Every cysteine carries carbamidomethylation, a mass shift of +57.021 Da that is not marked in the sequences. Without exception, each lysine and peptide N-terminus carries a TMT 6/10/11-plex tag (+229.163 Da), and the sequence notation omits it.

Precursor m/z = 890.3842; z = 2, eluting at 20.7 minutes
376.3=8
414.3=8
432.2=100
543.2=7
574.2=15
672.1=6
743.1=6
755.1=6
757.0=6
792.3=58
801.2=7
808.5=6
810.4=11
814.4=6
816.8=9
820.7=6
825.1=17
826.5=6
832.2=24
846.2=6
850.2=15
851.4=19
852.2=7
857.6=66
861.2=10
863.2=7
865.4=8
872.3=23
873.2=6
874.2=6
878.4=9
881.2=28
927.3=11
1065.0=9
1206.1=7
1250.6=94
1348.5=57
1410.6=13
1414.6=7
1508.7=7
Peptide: SDPPEGS[+79.9663]EEAAEPR, probable
Chemical formula: C67[13C]4H112N18[15N]O32P
Calculated monoisotopic mass: 1778.7563 Da
Mass error: -1.4 ppm
Intensity explained: 43%
Cleavages seen: 6 of 13
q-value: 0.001
Protein match: Cip1-interacting zinc finger protein (CIZ1, Q9ULV3)
Location: 209-222
Species: Homo sapiens
Residues the ladder does not order: S1-D2, P3-E5, G6-S7, A10-E12, P13-R14
Fragment ions:
mz,ion
543.2,y5
672.1,y6
801.2,y7
1348.5,y12
432.2,b2
755.1,b5
1508.7,b12
927.3,y9-H3PO4
1250.6,y12-H3PO4
414.3,b2-H2O
1410.6,b12-H3PO4

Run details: Sample organism: Homo sapiens. The sample: strain: HEK293T; material: cells; extract: phosphopeptide enrichment (Fe-NTA); fraction: 1. For digestion, trypsin was used. Instrument and fragmentation method: Orbitrap Fusion Lumos, CID. Low-resolution MS/MS; allow 0.5 m/z on fragment masses.